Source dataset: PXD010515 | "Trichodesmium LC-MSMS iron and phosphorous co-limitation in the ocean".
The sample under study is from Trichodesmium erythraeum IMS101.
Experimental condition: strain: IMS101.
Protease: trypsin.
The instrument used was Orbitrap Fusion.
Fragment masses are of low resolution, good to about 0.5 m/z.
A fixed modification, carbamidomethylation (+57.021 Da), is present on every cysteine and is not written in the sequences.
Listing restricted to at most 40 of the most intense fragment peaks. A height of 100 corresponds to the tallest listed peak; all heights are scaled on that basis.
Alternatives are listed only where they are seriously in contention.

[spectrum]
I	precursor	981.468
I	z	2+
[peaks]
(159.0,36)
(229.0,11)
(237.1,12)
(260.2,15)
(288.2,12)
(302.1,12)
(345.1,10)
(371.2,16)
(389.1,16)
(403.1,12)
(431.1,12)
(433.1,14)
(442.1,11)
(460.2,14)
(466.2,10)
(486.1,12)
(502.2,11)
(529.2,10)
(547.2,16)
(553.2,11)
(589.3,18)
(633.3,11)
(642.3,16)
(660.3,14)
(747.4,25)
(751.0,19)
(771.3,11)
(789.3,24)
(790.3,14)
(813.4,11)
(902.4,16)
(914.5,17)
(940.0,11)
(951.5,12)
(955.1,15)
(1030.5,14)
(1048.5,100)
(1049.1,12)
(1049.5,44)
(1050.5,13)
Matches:
#1 YTWDSNFPGFSASIELK - very high, 99%
Monoisotopic mass: 1960.9207 Da; Matched intensity: 44%; Cleavages seen: 8 of 16; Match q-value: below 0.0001; Protein match: DUF3386 domain-containing protein (Tery_3401, Q10Z22); Residues: 18-34; Precursor neutral mass: 1960.921 Da
Explained peaks:
W immonium: 159.0
a2: 237.1
y2: 260.2
y3-H2O: 371.2
y3: 389.1
b3-H2O: 433.1
y4: 502.2
y5: 589.3
y6-H2O: 642.3
y6: 660.3
y7: 747.4
y9: 951.5
y10: 1048.5